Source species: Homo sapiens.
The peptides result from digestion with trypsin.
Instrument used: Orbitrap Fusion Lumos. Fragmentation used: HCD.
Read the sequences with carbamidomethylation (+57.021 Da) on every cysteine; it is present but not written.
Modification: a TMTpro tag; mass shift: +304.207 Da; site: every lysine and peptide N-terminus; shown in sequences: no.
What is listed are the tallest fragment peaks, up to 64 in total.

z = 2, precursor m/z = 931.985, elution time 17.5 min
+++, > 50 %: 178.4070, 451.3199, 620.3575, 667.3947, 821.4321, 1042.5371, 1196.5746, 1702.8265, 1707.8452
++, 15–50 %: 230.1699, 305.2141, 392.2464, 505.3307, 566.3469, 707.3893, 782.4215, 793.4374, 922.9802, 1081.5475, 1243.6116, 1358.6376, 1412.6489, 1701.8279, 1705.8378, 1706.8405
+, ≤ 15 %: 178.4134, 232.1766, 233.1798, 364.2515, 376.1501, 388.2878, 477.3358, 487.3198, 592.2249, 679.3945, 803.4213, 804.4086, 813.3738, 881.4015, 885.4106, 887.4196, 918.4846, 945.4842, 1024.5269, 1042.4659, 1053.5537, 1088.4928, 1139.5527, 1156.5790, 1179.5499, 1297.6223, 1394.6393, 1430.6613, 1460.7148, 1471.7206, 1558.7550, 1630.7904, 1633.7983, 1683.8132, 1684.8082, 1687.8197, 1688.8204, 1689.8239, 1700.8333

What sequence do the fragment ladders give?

The 2+ precursor at m/z 931.985 corresponds to a neutral mass of 1861.955 Da.

y series, read from the C-terminus, beginning at water plus a proton (19.018):
y1 451.3199: +432.3021 = K(+304.21)
y2 566.3469: +115.0270 = D
y3 667.3947: +101.0478 = T
y4 782.4215: +115.0268 = D
y5 945.4842: +163.0627 = Y
y6 1042.5371: +97.0529 = P
y7 1156.5790: +114.0419 = N
y8 1243.6116: +87.0326 = S
y9 1358.6376: +115.0260 = D
y10 1471.7206: +113.0830 = L/I
MH+ minus the last y ion: 391.24 = S with the terminal +304.21

From a start of one proton (1.007), the b ions read from the N-terminal end:
b1 392.2464: +391.2391 = S with the terminal +304.21
b2 505.3307: +113.0843 = L/I
b3 620.3575: +115.0268 = D
b4 707.3893: +87.0318 = S
b5 821.4321: +114.0428 = N
b6 918.4846: +97.0525 = P
b7 1081.5475: +163.0629 = Y
b8 1196.5746: +115.0271 = D
b9 1297.6223: +101.0477 = T
b10 1412.6489: +115.0266 = D
Remaining mass between the last b ion and MH+ - H2O: 432.30 = K(+304.21)

The matching sequence is SIDSNPYDTDK, which has a calculated mass of 1861.955 Da. Note that the steps do not separate L from I.

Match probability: 99%
Fragment ions: {"305.2141": "cleaved tag", "364.2515": "a1", "376.1501": "int. PYD", "392.2464": "b1", "451.3199": "y1", "477.3358": "a2", "487.3198": "b2-H2O", "505.3307": "b2", "566.3469": "y2", "592.2249": "int. PYDTD", "620.3575": "b3", "667.3947": "y3", "679.3945": "a4", "707.3893": "b4", "782.4215": "y4", "793.4374": "a5", "803.4213": "b5-H2O", "804.4086": "b5-NH3", "821.4321": "b5", "918.4846": "b6", "922.9802": "parent-H2O++", "945.4842": "y5", "1024.5269": "y6-H2O", "1042.5371": "y6", "1053.5537": "a7", "1081.5475": "b7", "1139.5527": "y7-NH3", "1156.5790": "y7", "1179.5499": "b8-NH3", "1196.5746": "b8", "1243.6116": "y8", "1297.6223": "b9", "1358.6376": "y9", "1394.6393": "b10-H2O", "1412.6489": "b10", "1471.7206": "y10"}